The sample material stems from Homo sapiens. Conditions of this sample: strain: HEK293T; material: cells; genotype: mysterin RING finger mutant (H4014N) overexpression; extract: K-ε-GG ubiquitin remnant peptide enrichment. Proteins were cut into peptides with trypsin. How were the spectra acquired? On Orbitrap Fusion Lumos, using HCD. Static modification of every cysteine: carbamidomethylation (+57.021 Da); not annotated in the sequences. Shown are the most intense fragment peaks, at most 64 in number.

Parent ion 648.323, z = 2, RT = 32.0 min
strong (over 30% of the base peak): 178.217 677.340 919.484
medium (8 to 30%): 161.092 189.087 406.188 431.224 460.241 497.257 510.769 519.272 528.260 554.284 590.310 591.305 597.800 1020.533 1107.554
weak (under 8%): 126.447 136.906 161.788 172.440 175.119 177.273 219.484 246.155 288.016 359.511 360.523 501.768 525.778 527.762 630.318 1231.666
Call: TSSTK[GG]SAICAR (very strong, 99%)
Mods: a diglycine remnant of ubiquitin on K5 | Elemental formula: C50H90N18O20S | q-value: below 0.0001 | From protein: DNA excision repair protein ERCC-6-like (ERCC6L, Q2NKX8)
Annotation:
175.119	y1
246.155	y2
406.188	y3
519.272	y4
590.310	y5
677.340	y6
919.484	y7
460.241	y7^2
1020.533	y8
510.769	y8^2
1107.554	y9
554.284	y9^2
597.800	y10^2
189.087	b2
501.768	y8-H2O^2
161.092	a2
431.224	internal STK[GG]